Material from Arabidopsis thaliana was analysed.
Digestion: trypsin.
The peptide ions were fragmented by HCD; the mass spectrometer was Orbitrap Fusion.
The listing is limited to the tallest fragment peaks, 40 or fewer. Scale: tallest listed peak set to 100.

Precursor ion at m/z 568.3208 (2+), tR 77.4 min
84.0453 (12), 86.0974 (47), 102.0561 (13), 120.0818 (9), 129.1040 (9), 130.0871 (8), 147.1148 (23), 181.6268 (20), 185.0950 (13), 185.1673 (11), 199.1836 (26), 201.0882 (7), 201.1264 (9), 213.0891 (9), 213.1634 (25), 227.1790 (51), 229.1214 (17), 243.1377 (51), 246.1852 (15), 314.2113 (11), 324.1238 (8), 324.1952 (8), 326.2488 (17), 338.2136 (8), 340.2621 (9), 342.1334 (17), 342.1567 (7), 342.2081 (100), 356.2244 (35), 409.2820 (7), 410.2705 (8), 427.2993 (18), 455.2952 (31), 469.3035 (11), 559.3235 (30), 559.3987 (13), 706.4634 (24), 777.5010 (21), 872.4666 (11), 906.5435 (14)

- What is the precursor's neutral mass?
  By the relation M = (m/z − 1.00728) × 2, M is 1134.627 Da.

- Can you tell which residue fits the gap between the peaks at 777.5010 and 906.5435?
  It works out to 129.0425, which fits glutamate (E) (residue mass 129.0426).

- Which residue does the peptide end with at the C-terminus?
  K (lysine).

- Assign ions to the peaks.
  147.1148 -> y1, 246.1852 -> y2, 706.4634 -> y6, 777.5010 -> y7, 906.5435 -> y8, 129.1040 -> y1-H2O, 130.0871 -> y1-NH3, 213.0891 -> b2-NH3, 342.1334 -> b3-NH3, 872.4666 -> b8-H2O, 559.3235 -> prec-H2O++, 314.2113 -> int(SLL), 326.2488 -> int(LLV), 84.0453 -> imm E-H2O, 86.0974 -> imm L/I, 102.0561 -> imm E, 120.0818 -> imm F

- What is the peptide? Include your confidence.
  QTEAFSLLVK (99%)

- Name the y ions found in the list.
  y1, y2, y6, y7 and y8.